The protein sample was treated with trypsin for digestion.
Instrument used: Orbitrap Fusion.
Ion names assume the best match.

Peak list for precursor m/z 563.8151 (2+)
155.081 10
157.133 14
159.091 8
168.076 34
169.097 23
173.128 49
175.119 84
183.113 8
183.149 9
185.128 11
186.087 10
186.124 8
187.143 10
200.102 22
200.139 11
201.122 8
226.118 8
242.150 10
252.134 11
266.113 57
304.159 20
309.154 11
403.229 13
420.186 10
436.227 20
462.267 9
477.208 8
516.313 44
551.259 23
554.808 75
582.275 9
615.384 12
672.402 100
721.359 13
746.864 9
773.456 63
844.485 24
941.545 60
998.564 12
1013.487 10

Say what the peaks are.
175.119 = y1 +R, 304.159 = y2 +E, 403.229 = y3 +V, 516.313 = y4 +I, 615.384 = y5 +V, 672.402 = y6 +G, 773.456 = y7 +T, 844.485 = y8 +A, 941.545 = y9 +P, 998.564 = y10 +G, 186.087 = b2 +QG, 462.267 = y9-H2O++, 168.076 = b2-H2O, 266.113 = b3-NH3, 554.808 = precursor-H2O++, 155.081 = internal GP, 169.097 = internal PA, 226.118 = internal GPA

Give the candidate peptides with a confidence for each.
QGPATGVIVER, probability 0.99

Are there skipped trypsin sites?
Zero.

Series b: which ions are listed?
b2.

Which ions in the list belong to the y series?
y1, y2, y3, y4, y5, y6, y7, y8, y9 and y10.

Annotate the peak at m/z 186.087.
m/z 186.087 = b2; the first 2 residues (QG), charge 1+.